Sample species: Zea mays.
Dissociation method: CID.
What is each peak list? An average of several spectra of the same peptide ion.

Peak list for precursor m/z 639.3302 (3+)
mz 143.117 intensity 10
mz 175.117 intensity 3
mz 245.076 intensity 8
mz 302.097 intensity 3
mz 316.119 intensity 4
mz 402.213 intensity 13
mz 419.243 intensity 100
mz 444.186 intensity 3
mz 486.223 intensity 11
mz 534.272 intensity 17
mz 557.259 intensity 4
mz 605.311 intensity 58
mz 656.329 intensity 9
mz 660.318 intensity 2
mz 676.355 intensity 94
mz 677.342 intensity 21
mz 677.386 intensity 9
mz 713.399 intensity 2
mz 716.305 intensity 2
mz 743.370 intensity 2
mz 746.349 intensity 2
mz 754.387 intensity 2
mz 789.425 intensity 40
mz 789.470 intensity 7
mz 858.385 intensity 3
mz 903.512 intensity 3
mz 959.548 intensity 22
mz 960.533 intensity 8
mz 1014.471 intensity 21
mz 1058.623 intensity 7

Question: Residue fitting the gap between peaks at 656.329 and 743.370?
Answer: The two peaks differ by 87.041; this matches serine (S), residue mass 87.032.

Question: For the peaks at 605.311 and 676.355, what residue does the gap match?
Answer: With a residue mass of 71.037, alanine (A) matches the gap of 71.044.

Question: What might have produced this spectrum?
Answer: GLDEAAVSDVGLLAADPFR
Certainty: 0.99

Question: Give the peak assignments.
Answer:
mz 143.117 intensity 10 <a2+>
mz 175.117 intensity 3 <y1+>
mz 245.076 intensity 8 <int DE>
mz 302.097 intensity 3 <?>
mz 316.119 intensity 4 <int DEA>
mz 402.213 intensity 13 <y3-NH3+>
mz 419.243 intensity 100 <y3+>
mz 444.186 intensity 3 <?>
mz 486.223 intensity 11 <b5+>
mz 534.272 intensity 17 <y4+>
mz 557.259 intensity 4 <b6+>
mz 605.311 intensity 58 <y5+>
mz 656.329 intensity 9 <b7+>
mz 660.318 intensity 2 <?>
mz 676.355 intensity 94 <y6+>
mz 677.342 intensity 21 <?>
mz 677.386 intensity 9 <?>
mz 713.399 intensity 2 <?>
mz 716.305 intensity 2 <?>
mz 743.370 intensity 2 <b8+>
mz 746.349 intensity 2 <?>
mz 754.387 intensity 2 <?>
mz 789.425 intensity 40 <y7+>
mz 789.470 intensity 7 <?>
mz 858.385 intensity 3 <b9+>
mz 903.512 intensity 3 <?>
mz 959.548 intensity 22 <y9+>
mz 960.533 intensity 8 <?>
mz 1014.471 intensity 21 <b11+>
mz 1058.623 intensity 7 <y10+>

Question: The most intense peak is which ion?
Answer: It is y3+ at m/z 419.243: the last 3 residues (PFR), charge 1+.

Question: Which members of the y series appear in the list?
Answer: y1, y3, y4, y5, y6, y7, y9 and y10.